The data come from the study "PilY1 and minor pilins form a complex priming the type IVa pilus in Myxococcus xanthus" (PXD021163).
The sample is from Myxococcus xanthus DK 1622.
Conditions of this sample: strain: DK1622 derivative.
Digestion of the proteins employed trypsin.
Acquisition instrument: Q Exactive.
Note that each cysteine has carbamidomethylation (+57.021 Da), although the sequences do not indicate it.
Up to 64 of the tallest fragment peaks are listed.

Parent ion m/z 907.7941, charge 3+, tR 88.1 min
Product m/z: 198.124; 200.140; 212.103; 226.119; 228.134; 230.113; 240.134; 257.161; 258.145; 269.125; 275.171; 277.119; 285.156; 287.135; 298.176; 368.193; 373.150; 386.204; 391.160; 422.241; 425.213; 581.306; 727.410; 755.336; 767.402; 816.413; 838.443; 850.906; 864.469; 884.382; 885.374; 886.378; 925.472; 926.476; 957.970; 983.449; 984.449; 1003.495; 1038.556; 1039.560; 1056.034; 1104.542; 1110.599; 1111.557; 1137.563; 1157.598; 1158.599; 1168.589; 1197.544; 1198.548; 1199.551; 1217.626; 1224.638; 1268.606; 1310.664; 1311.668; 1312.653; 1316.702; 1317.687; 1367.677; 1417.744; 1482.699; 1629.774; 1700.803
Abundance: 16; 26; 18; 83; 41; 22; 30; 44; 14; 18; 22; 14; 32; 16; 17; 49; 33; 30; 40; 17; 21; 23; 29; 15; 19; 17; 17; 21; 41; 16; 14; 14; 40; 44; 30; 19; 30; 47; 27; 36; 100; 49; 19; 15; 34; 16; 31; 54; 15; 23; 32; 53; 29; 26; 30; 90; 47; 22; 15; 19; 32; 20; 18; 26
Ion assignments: y(7) (727.410) | y(8) (864.469) | y(11) (1137.563) | y(12) (1268.606) | y(13) (1367.677) | y(14) (1482.699) | y(15) (1629.774) | y(16) (1700.803) | y(16)^2 (850.906) | y(18)^2 (957.970) | y(20)^2 (1056.034) | y(22)^2 (1168.589) | b(3) (258.145) | b(4) (386.204) | y(2)-17 (257.161) | y(21)-17^2 (1111.557) | b(3)-18 (240.134) | b(4)-18 (368.193) | GPA internal (226.119) | GTQ-18 internal (269.125) | GTQ internal (287.135) | PVT internal (298.176) | PQPV internal (422.241)
Peptide matches:
1. VGTQPQPVTIAFDVMGTDHGPAEVVR, confident, 99%
Mods: none; Formula: C119H189N33O38S; Mass error: +0.5 ppm; Matched intensity: 39%; Bond coverage: 12 of 25; Observed mass: 2720.360 Da; Order taken from the database: V1-T3, P5-Q6, P7-V8, T9-I10, G16-D18, G20-R26
Apparently also in the isolation window: NLGLTVLTGATQGEWVR (2+, m/z 907.99): b(2) (228.134) | b(3) (285.156) | y(9) (1003.495) | y(10) (1104.542) | y(11) (1217.626) | y(12) (1316.702) | y(13) (1417.744)